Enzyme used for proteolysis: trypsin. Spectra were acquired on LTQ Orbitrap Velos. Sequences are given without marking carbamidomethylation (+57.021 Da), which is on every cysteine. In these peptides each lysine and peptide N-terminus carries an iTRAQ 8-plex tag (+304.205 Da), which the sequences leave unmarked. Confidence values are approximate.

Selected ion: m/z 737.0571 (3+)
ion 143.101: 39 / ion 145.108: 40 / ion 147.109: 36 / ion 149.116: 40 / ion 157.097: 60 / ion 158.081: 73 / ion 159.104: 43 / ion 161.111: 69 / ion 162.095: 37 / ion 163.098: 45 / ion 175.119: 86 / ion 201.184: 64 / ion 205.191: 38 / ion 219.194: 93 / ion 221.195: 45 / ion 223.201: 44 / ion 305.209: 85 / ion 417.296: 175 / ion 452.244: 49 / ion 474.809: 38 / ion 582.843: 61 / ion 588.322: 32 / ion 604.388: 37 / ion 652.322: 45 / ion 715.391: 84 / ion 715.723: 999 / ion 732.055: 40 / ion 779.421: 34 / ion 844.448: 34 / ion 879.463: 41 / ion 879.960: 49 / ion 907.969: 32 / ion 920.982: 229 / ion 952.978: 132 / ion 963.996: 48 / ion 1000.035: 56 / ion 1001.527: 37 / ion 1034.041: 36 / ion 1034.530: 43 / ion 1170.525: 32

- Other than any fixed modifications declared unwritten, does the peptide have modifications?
  Yes; oxidation on M1 and deamidation on Q6.

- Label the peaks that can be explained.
  175.119 (y1) | 305.209 (intact tag) | 417.296 (y4^2+) | 452.244 (b1) | 474.809 (y5^2+) | 582.843 (y7^2+) | 652.322 (b3) | 715.723 (parent-CH4SO^3+) | 779.421 (y10^2+) | 879.463 (y12^2+) | 879.960 (y12^2+ isotope)

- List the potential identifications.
  - M(ox)AEYTQ(deam)SEDIIKR: 90%

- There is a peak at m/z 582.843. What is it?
  That peak, m/z 582.843, is y7^2+: the last 7 residues (SEDIIKR), charge 2+.

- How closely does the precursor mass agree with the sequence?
  Error in ppm: -2.8 (calculated m/z 737.0592).

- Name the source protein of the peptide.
  Transketolase (PTTT1_LOCUS46362, A0A8J9SVE5), residues 211 to 223.